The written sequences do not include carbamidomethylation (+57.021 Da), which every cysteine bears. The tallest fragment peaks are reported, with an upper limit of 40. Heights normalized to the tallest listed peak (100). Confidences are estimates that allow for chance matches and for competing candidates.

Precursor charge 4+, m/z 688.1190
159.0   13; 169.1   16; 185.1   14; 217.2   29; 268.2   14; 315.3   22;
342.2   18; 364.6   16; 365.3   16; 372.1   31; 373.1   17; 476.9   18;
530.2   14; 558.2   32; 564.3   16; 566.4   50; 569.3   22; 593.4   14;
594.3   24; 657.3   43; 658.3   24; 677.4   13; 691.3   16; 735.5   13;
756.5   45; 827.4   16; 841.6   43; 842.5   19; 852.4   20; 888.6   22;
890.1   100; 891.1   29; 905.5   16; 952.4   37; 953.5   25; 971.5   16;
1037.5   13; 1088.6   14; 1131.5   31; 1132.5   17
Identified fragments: none
Top candidate: not identified
Observed mass: 2748.447 Da

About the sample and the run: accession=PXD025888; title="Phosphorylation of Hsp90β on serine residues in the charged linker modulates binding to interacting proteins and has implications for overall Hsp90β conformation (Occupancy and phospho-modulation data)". The origin of the sample is Homo sapiens. Spectrometer: Orbitrap Fusion. Fragment m/z values are accurate only to about 0.5.